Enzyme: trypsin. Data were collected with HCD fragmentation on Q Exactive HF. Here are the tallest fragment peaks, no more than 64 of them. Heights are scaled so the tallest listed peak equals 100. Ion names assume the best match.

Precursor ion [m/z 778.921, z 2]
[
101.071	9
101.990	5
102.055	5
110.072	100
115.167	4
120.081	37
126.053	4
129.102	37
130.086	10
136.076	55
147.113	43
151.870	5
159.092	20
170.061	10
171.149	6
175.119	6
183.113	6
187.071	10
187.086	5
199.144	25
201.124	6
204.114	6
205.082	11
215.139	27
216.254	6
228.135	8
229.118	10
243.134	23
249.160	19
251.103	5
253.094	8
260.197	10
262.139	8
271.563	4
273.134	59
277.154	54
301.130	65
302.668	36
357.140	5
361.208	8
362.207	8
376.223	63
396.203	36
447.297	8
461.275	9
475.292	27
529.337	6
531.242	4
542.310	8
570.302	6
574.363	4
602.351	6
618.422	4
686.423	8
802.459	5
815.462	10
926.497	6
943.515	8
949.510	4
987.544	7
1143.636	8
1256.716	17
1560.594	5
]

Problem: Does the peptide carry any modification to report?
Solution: No reportable modification.

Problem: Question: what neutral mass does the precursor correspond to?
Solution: 1555.827 Da, found by subtracting 1.00728 from the m/z and multiplying the difference by 2.

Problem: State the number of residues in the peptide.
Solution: The peptide is 14 residues long.

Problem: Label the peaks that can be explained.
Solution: 101.071 immonium Q, 110.072 immonium H, 129.102 y1-H2O, 130.086 y1-NH3, 136.076 immonium Y, 147.113 y1, 183.113 TV-H2O internal, 201.124 TV internal, 228.135 QV internal, 249.160 YL-CO internal, 262.139 y2, 273.134 a2, 277.154 YL internal, 301.130 b2, 361.208 y3, 396.203 b3-H2O, 542.310 a5, 570.302 b5, 602.351 y5, 802.459 y7, 987.544 y9, 1143.636 y11, 1256.716 y12

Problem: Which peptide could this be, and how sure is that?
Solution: HYLGVNATVLQVDK
Match probability: 90%
Other candidates: none in contention

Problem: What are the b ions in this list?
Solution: b2 and b5.

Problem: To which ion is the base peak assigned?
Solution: Assignment for m/z 110.072: immonium H, i.e. the immonium ion of histidine.